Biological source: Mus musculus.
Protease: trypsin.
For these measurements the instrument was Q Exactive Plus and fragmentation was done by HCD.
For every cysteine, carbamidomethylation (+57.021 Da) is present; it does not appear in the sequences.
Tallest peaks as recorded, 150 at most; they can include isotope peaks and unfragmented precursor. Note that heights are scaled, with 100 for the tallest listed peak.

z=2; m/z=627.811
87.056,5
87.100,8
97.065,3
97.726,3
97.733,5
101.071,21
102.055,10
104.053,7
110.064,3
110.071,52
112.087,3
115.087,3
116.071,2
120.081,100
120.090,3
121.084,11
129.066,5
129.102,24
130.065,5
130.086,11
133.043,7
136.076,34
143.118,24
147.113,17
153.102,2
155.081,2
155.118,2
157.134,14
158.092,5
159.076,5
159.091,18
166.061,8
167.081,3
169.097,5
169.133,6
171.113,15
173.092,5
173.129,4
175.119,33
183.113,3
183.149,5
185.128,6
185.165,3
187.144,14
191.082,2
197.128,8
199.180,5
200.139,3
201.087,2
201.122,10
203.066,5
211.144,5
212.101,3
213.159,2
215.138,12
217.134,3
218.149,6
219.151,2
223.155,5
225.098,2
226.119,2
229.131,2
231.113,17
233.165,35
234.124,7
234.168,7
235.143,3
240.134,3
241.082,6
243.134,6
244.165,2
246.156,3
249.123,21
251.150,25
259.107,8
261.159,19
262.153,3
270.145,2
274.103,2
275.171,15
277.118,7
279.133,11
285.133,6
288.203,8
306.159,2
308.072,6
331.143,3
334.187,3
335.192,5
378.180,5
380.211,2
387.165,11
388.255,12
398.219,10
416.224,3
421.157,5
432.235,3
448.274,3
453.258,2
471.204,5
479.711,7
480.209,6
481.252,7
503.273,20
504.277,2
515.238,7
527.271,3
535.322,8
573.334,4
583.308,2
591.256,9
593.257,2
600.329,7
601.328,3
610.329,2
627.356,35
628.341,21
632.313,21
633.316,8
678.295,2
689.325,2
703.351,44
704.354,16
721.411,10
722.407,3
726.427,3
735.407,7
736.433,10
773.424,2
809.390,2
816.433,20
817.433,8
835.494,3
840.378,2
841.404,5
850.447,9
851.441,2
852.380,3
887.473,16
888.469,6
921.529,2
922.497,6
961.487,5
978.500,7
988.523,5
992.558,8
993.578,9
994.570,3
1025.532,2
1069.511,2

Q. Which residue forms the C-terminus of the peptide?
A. K = lysine.

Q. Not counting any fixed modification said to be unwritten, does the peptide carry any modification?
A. None.

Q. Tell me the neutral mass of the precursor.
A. A neutral mass of 1253.607 Da follows from (m/z − 1.00728) × 2.

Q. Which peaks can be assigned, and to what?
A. 147.113 = y1; 218.149 = y2; 275.171 = y3; 388.255 = y4; 535.322 = y5; 850.447 = y7; 978.500 = y8; 277.118 = b2; 129.102 = y1-H2O; 130.086 = y1-NH3; 200.139 = y2-H2O; 201.122 = y2-NH3; 259.107 = b2-H2O; 387.165 = b3-H2O; 102.055 = a1; 249.123 = a2; 591.256 = FQEW internal; 101.071 = Q immonium; 120.081 = F immonium; 159.091 = W immonium; 121.084 = F immonium isotope; 219.151 = y2 isotope

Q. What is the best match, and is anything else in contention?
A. {"EFQEWFLGAK": "confident, 99%"}

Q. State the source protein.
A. Nesprin-1 (Syne1, Q6ZWR6), residues 2415 to 2424.